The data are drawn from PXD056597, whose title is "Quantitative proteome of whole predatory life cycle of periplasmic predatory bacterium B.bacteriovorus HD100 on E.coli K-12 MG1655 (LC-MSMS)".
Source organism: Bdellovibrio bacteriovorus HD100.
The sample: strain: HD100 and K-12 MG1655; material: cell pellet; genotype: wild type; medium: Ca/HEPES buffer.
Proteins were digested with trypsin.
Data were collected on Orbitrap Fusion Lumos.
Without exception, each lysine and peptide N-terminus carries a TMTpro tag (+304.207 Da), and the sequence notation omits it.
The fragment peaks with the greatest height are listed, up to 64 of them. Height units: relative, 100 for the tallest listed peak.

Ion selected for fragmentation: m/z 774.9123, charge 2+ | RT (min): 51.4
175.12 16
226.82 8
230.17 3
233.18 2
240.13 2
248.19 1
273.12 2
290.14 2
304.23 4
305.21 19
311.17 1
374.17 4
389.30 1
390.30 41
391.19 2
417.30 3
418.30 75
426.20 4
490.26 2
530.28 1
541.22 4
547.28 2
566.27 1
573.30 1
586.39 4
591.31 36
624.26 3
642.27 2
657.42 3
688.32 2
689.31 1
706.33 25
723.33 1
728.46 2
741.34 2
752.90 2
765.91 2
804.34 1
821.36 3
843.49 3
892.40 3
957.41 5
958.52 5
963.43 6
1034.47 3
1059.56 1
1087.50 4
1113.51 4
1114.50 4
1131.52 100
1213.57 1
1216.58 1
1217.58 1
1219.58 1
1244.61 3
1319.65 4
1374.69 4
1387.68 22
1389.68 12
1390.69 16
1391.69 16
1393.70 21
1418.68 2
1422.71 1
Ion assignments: {"175.12": "y(1) +R", "290.14": "y(2) +D", "391.19": "y(3) +T", "490.26": "y(4) +V", "591.31": "y(5) +T", "706.33": "y(6) +D", "821.36": "y(7) +D", "892.40": "y(8) +A", "963.43": "y(9) +A", "1034.47": "y(10) +A", "1131.52": "y(11) +P", "566.27": "y(11) 2+", "418.30": "b(1) +I", "586.39": "b(3) +PA", "657.42": "b(4) +A", "728.46": "b(5) +A", "843.49": "b(6) +D", "958.52": "b(7) +D", "1059.56": "b(8) +T", "1374.69": "b(11) +VTD", "273.12": "y(2)-NH3", "374.17": "y(3)-NH3", "573.30": "y(5)-H2O", "688.32": "y(6)-H2O", "689.31": "y(6)-NH3", "804.34": "y(7)-NH3", "1113.51": "y(11)-H2O", "1114.50": "y(11)-NH3", "390.30": "a(1)", "765.91": "parent-H2O 2+", "240.13": "internal PAA", "311.17": "internal PAAA", "426.20": "internal PAAAD", "541.22": "internal PAAADD", "305.21": "tag ion"}
Rank 1: IPAAADDTVTDR
Confidence in the match: confident, 99%
Mods: only the fixed ones | Molecular formula: C59[13C]7H110N16[15N]2O24 | Precursor error: -1.0 ppm | Matched intensity: 73% | Bond coverage: 11 of 11 | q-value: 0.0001 | Protein: Uncharacterized protein (Bd1104, Q6MNX3) | Residues: 264-275 | Measured neutral mass: 1547.810 Da